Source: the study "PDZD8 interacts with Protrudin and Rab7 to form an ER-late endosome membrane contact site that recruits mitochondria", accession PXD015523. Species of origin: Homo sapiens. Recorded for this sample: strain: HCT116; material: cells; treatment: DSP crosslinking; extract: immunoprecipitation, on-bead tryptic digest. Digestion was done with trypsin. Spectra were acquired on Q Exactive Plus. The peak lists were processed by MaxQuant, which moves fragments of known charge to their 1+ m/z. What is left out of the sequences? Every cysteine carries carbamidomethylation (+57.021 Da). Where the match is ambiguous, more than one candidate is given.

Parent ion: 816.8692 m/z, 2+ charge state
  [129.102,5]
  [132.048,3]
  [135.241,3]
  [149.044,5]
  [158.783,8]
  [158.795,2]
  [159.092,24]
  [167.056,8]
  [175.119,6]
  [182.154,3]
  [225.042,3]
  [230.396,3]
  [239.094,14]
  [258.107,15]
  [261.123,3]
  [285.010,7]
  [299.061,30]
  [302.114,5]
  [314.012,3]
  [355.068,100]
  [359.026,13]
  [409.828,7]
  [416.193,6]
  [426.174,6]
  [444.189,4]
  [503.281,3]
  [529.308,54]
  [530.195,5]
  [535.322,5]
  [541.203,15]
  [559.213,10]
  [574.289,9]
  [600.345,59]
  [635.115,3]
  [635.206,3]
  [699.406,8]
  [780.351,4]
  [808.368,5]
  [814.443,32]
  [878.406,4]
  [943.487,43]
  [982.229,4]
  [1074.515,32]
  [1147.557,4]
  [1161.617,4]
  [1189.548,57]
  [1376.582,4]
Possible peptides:
1) EGAWDMEDVAPTGVR | 0.99
Modifications: none
Elemental formula: C69H105N19O25S
Precursor error: -0.7 ppm
Bonds covered: 9 of 14
Protein match: PHD and RING finger domain-containing protein 1 (PHRF1, Q9P1Y6)
Protein's organism: Homo sapiens
Precursor neutral mass: 1631.724 Da
Matched peaks:
mz,ion
159.092,immonium W
175.119,y1
258.107,b3
302.114,int WD
416.193,a4
426.174,b4-H2O
444.189,b4
529.308,y5
541.203,b5-H2O
559.213,b5
600.345,y6
699.406,y7
808.368,precursor-NH3++
814.443,y8
943.487,y9
1074.515,y10
1189.548,y11